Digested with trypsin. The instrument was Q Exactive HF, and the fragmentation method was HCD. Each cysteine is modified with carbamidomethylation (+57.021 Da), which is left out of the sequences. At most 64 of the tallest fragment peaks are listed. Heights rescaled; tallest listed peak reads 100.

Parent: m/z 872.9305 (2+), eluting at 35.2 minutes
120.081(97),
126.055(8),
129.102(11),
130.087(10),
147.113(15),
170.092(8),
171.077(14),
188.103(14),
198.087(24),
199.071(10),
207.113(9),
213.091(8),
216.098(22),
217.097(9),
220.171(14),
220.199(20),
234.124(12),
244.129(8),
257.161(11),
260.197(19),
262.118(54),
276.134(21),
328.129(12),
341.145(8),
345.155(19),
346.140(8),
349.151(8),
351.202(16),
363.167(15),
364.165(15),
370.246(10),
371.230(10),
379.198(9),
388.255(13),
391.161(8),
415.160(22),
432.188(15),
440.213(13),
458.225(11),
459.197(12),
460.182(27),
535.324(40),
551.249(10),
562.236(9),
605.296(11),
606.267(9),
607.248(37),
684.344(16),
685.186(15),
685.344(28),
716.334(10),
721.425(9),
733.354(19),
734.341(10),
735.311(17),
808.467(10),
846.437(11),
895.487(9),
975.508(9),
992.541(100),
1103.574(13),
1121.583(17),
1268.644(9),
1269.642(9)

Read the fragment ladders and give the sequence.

A neutral mass of 1743.846 Da follows from the precursor at m/z 872.9305 with charge 2+.

Starting from water plus a proton (19.018), the y series reads from the C-terminus:
y1 147.113: +128.095 = K
y2 260.197: +113.084 = L/I
y3 388.255: +128.058 = Q
y4 535.324: +147.069 = F
y6 721.425: +186.101 = a gap that fits S + V (order open)
y8 895.487: +174.062 = perhaps S + S
y9 992.541: +97.054 = P
y10 1121.583: +129.042 = E
y11 1268.644: +147.061 = F
Gap between the last y ion and the whole peptide (MH+): 476.21 = a stretch that the mass alone does not identify

b ladder from the N-terminus, baseline proton = 1.007:
b2 216.098: +215.091 = a gap that fits N + T, or Q + S (order open)
b3 363.167: +147.069 = F

From b 363.167, y 1268.644 and the neutral mass: 114.05 = N

These singly charged ions give only part of the sequence: [215.091]FNFEP[174.062][186.101]FQLK. I and L are not distinguished.

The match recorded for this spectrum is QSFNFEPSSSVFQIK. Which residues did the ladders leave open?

QS accounts for the 215.091 gap (calc. 215.091).
SS accounts for the 174.062 gap (calc. 174.064).
SV accounts for the 186.101 gap (calc. 186.100).
Total: 1743.847 Da calculated, 1743.846 Da from the precursor.

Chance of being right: 0.99
Assignments:
147.113 y1
260.197 y2
388.255 y3
535.324 y4
721.425 y6
895.487 y8
992.541 y9
1121.583 y10
1268.644 y11
216.098 b2
363.167 b3
129.102 y1-H2O
130.087 y1-NH3
370.246 y3-H2O
371.230 y3-NH3
975.508 y9-NH3
1103.574 y10-H2O
198.087 b2-H2O
199.071 b2-NH3
345.155 b3-H2O
346.140 b3-NH3
459.197 b4-H2O
460.182 b4-NH3
606.267 b5-H2O
607.248 b5-NH3
735.311 b6-H2O
188.103 a2
234.124 int. FN-CO
262.118 int. FN
276.134 int. FQ
349.151 int. SFN
391.161 int. NFE
458.225 int. PSSSV
605.296 int. PSSSVF
120.081 immonium F
1269.642 y11 13C